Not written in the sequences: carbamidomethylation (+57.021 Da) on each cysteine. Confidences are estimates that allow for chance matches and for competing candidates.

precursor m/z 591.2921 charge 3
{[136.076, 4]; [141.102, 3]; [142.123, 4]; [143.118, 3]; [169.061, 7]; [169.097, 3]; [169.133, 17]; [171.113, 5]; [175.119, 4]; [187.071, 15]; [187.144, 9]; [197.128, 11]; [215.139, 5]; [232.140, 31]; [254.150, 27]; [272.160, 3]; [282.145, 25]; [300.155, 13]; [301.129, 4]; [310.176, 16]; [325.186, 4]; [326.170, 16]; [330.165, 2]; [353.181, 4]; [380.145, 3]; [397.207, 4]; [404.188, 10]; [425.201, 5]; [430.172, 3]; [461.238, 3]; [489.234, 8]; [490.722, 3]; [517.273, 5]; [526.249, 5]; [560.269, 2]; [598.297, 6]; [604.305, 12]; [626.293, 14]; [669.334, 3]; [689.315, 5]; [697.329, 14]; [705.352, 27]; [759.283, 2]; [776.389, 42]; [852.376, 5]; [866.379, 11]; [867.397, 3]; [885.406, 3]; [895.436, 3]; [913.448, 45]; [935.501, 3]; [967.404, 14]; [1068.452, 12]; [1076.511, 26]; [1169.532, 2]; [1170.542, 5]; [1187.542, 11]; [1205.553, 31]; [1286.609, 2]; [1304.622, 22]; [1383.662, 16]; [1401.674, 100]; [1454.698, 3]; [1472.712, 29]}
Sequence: EGIAPVEYHATSIGN[Deamidated]GR, 98%
PTMs: deamidation on N15
Chemical formula: C76H118N22O27
Monoisotopic mass: 1770.8537 Da
Matched intensity: 78%
Bonds covered: 14 of 16
Protein match: Putative Copper resistance D domain protein (NCAV_1576, A0A2K5ASY5)
Precursor neutral mass: 1770.854 Da
Order not fixed by the main ion series: E1-G2, G14-N15
Fragment annotation:
175.119 → y1
232.140 → y2
404.188 → y4
517.273 → y5
604.305 → y6
705.352 → y7
353.181 → y7²⁺
776.389 → y8
913.448 → y9
1076.511 → y10
1205.553 → y11
1304.622 → y12
1401.674 → y13
1472.712 → y14
187.071 → b2
300.155 → b3
895.436 → y9-H2O
1187.542 → y11-H2O
1286.609 → y12-H2O
1383.662 → y13-H2O
1454.698 → y14-H2O
169.061 → b2-H2O
282.145 → b3-H2O
272.160 → a3
141.102 → int. AP-CO
143.118 → int. GI-CO
169.097 → int. AP
169.133 → int. PV-CO
171.113 → int. GI
197.128 → int. PV
301.129 → int. YH
326.170 → int. PVE
397.207 → int. APVE
430.172 → int. EYH
489.234 → int. PVEY
626.293 → int. PVEYH
697.329 → int. PVEYHA
136.076 → Y immonium

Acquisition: Sample organism: Candidatus Nitrosocaldus cavascurensis. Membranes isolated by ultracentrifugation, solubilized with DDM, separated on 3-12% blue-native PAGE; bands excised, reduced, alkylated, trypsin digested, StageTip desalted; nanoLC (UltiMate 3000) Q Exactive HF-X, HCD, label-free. Sample details: material: cell membrane fraction; medium: freshwater medium with 1 mM ammonium chloride and 1 mM pyruvate; setting: bioreactor batch culture at 68 °C, pH 7.0; extract: n-dodecyl-beta-D-maltoside solubilized membrane proteins, blue-native PAGE gel bands. Proteins were cut into peptides with trypsin. These are deconvoluted peaks, so an ion of higher charge, the precursor included, can appear at its 1+ m/z.